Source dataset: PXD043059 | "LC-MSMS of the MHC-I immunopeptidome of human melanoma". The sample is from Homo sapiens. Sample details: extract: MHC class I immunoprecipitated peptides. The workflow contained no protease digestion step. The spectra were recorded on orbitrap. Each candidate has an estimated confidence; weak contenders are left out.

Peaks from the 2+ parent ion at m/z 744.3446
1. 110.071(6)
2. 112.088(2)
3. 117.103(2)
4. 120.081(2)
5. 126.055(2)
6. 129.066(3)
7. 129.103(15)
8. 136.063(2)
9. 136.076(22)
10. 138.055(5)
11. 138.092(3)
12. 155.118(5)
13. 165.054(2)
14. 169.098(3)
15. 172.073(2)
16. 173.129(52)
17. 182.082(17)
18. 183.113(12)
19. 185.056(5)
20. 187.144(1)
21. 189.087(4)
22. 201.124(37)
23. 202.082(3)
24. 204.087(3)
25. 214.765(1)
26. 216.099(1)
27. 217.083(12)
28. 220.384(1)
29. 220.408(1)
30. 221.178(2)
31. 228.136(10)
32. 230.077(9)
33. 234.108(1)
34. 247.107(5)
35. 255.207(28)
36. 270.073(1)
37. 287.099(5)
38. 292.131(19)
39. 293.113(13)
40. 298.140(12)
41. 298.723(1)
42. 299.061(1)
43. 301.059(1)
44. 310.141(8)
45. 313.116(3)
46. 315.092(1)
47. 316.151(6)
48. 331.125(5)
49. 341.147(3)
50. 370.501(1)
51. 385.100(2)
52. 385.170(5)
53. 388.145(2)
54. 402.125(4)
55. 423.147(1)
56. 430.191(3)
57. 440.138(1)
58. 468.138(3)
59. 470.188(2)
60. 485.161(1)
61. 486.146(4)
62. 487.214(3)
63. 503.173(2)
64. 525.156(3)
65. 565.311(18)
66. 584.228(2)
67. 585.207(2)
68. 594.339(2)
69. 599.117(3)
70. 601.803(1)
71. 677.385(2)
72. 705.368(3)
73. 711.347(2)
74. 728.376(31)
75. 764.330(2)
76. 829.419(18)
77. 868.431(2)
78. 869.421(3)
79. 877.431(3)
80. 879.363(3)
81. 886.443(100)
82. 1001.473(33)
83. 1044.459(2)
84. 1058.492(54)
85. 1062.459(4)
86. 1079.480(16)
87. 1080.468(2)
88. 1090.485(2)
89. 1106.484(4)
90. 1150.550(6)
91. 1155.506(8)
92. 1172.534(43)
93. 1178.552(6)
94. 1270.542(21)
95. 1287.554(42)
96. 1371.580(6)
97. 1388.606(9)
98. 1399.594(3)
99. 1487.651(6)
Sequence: VTDNGDGTYRVQY [very strong, 99%]
PTMs: none
Chemical formula: C63H94N18O24
Theoretical neutral mass: 1486.6688 Da
Precursor mass error: +3.9 ppm
Intensity explained: 80%
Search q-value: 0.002
Species: Homo sapiens
Measured neutral mass: 1486.675 Da
Stretches of unproven order: none
Fragment annotation:
112.088: imm(R-17)
136.076: imm(Y)
172.073: int. NG
173.129: a2
182.082: y1
183.113: b2-18
189.087: int. TD-28
201.124: b2
202.082: int. DN-28
217.083: int. TD
228.136: int. VQ
230.077: int. DN
287.099: int. DNG
292.131: y2-18
293.113: y2-17
298.140: b3-18
310.141: y2
313.116: int. TDN-18
316.151: b3
331.125: int. TDN
388.145: int. TDNG
402.125: int. DNGD
430.191: b4
470.188: b5-17
487.214: b5
565.311: y4
584.228: b6-18
711.347: y5-17
728.376: y5
829.419: y6
868.431: y7-18
869.421: y7-17
886.443: y7
1001.473: y8
1058.492: y9
1062.459: b10-17
1079.480: b10
1150.550: a11
1155.506: y10-17
1172.534: y10
1178.552: b11
1270.542: y11-17
1287.554: y11
1371.580: y12-17
1388.606: y12